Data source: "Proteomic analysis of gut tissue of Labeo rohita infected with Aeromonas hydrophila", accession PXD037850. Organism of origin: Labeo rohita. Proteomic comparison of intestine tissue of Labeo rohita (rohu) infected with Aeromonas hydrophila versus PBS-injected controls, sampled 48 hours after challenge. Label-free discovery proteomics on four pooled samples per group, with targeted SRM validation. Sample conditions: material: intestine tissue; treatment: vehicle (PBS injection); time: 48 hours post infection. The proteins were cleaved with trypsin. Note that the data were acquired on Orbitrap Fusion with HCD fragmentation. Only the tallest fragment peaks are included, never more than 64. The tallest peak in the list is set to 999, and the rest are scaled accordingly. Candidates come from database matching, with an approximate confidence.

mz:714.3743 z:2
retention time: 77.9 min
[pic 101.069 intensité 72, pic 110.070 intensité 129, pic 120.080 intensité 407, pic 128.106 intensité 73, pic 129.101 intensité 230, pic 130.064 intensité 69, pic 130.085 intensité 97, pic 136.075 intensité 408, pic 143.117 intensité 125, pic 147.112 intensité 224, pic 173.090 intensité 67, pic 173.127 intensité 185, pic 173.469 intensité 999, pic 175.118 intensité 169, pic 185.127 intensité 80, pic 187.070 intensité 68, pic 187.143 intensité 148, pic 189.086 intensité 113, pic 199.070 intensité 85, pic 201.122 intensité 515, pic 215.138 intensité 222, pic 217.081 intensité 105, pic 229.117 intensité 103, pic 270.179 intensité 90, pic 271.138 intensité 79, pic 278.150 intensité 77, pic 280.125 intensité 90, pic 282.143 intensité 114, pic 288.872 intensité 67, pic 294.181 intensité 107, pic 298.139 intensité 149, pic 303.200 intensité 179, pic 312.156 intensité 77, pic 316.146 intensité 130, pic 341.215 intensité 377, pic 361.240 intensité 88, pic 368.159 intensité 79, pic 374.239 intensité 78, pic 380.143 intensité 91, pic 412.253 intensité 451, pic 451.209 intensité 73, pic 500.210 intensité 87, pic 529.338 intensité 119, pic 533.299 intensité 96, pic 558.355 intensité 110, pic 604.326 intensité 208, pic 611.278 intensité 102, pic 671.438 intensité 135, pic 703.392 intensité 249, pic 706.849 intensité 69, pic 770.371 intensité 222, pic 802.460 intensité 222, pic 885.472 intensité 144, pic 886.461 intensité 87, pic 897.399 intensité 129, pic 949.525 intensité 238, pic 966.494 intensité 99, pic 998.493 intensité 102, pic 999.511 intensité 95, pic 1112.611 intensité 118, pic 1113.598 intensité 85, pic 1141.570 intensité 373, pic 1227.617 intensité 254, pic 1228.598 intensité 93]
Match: VTDYFVVAGLTDK
Probability: 99%
Mods: none
Theoretical neutral mass: 1426.7344 Da
Mass error: -0.2 ppm
Explained intensity: 39%
Backbone bonds with an ion: 7 of 12
Residues the ladder does not order: V1-T2, A8-D12
Fragment assignments: [(147.112, "y1"), (604.326, "y6"), (703.392, "y7"), (802.460, "y8"), (949.525, "y9"), (1227.617, "y11"), (201.122, "b2"), (316.146, "b3"), (129.101, "y1-H2O"), (130.085, "y1-NH3"), (298.139, "b3-H2O"), (173.127, "a2"), (270.179, "internal VVA"), (341.215, "internal VAGL"), (380.143, "internal TDY"), (120.080, "imm. F"), (136.075, "imm. Y")]